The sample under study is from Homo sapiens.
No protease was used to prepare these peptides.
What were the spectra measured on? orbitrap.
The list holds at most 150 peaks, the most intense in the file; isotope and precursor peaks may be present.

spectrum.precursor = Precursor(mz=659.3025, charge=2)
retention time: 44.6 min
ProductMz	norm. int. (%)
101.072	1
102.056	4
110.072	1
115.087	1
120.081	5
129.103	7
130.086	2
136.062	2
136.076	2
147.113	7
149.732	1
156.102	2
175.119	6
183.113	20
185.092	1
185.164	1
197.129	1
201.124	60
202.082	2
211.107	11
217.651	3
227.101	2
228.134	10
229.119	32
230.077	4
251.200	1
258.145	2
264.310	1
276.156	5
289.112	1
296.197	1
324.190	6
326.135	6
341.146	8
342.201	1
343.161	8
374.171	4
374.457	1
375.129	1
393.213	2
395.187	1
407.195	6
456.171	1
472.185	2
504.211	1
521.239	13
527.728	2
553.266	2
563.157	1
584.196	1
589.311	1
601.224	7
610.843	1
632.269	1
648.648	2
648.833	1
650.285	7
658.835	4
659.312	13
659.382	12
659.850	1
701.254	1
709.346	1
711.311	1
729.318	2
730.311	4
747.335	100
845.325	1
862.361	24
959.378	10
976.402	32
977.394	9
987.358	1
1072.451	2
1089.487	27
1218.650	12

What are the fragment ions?
102.056 (a1); 129.103 (y1-H2O); 130.086 (y1-NH3); 147.113 (y1); 201.124 (a2); 202.082 (internal-ND-CO); 211.107 (b2-H2O); 227.101 (internal-PE); 228.134 (internal-LN); 229.119 (b2); 230.077 (internal-ND); 258.145 (y2-H2O); 276.156 (y2); 324.190 (b3-H2O); 341.146 (internal-PEN); 342.201 (b3); 343.161 (internal-LND); 374.171 (y6²⁺); 407.195 (y3); 456.171 (internal-NDPE); 472.185 (internal-PENM); 504.211 (y4-NH3); 521.239 (y4); 553.266 (b5-H2O); 632.269 (y5-H2O); 650.285 (y5); 729.318 (y6-H2O); 730.311 (y6-NH3); 747.335 (y6); 862.361 (y7); 959.378 (y8-NH3); 976.402 (y8); 1089.487 (y9)

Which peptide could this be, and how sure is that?
EVLNDPENMEK
Chance of being right: 99%